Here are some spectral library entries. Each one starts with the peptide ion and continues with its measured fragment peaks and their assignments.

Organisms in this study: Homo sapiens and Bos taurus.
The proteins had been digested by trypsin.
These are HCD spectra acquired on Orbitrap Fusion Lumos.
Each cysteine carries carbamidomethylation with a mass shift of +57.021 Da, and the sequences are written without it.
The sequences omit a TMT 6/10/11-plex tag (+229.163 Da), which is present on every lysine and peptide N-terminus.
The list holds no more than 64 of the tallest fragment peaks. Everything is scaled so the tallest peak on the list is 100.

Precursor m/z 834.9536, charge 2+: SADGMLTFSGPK
146.852 10
146.855 10
146.857 40
146.860 100
146.862 53
146.865 21
173.149 10
176.786 6
178.252 64
188.160 10
200.234 7
213.271 7
220.450 6
221.305 7
229.100 6
230.170 91 whole tag
242.724 7
250.541 7
289.206 7 a1
300.934 7
317.202 27 b1
350.220 7
360.244 14 a2
376.275 19 y1
392.169 8
419.426 7
430.584 6
460.816 7
463.262 8
473.328 55 y2
487.090 7
503.266 91 b3
530.349 46 y3
560.287 36 b4
594.557 7
617.381 71 y4
647.108 7
663.332 38 a5
691.327 65 b5
707.434 13
729.046 7
764.449 31 y5
804.412 30 b6
865.497 25 y6
877.462 11 a7
887.447 19 b7-H2O
905.460 32 b7
978.578 12 y7
1016.664 9
1034.512 11 b8-H2O
1052.526 14 b8
1073.686 13
1121.551 12 b9-H2O
1129.772 9
1139.560 13 b9
1166.643 30 y9
1196.583 13 b10
1439.732 11
1493.770 13
1510.775 10
1511.776 27
1512.777 32
1513.782 35
1565.742 8
Probability correct: 0.99

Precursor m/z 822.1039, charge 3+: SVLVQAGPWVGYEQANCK
110.071 11
120.081 6
125.071 5
136.075 15 imm(Y)
146.857 7
158.245 6
159.091 20 imm(W)
172.108 7
178.251 39
216.334 5
226.118 8 AGP internal
230.170 35 whole tag
236.119 5
240.098 10
252.097 6
256.144 46 PW-CO internal
265.937 6
284.139 29 PW internal
314.715 10
317.202 14 b1
322.153 6
341.160 8 GPW internal
343.254 9
364.535 6
376.276 30 y1
378.744 8
385.984 6
388.276 9 a2
414.263 11
416.270 20 b2
444.308 6
529.354 69 b3
536.306 29 y2
569.420 7
628.422 71 b4
645.446 7
650.348 49 y3
721.386 41 y4
728.212 7
728.487 8 a5
756.481 58 b5
761.977 7
767.538 7
790.117 7
809.917 6
815.778 6
827.518 54 b6
830.949 8
831.434 7
832.416 11 y5-NH3
849.443 27 y5
884.539 100 b7
884.895 7
917.962 7
978.487 25 y6
1044.251 8
1111.571 8
1133.189 7
1139.679 11 a9
1141.550 12 y7
1167.665 9 b9
1181.543 13 y8-NH3
1198.571 39 y8
1604.411 7
Probability correct: 0.99